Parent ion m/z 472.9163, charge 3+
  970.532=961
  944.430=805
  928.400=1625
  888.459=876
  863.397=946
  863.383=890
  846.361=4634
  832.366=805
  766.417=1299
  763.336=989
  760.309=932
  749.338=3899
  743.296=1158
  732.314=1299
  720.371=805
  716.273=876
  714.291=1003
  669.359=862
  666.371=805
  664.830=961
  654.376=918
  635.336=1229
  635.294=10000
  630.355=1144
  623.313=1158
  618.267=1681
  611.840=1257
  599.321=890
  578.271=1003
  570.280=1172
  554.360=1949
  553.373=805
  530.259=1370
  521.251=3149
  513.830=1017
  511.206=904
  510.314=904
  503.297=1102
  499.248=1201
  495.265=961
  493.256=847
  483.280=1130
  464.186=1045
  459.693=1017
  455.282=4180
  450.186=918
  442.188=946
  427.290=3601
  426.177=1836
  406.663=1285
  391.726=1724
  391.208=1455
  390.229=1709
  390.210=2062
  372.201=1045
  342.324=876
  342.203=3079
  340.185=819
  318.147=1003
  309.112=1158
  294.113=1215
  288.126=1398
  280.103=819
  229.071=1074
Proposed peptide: IDILVNNGGMSQR
ID confidence: 0.99
Other contenders: none close
Modified residues: none
Elemental formula: C58H101N19O20S
Calculated monoisotopic mass: 1415.7191 Da
Matched intensity: 46%
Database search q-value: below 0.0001
Species: Homo sapiens
Fragment assignments: 318.147 y6++, 342.203 b3, 372.201 y3-H2O, 390.210 y3, 427.290 a4, 455.282 b4, 521.251 y4, 554.360 b5, 578.271 y5, 618.267 y6-NH3, 635.294 y6, 732.314 y7-NH3, 749.338 y7, 846.361 y8-NH3, 863.383 y8, 944.430 y9-H2O

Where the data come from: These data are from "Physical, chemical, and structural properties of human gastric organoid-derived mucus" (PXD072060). Organisms in this study: Homo sapiens and Sus scrofa domesticus. Digested with trypsin. What were the spectra measured on? Bruker Daltonics timsTOF series.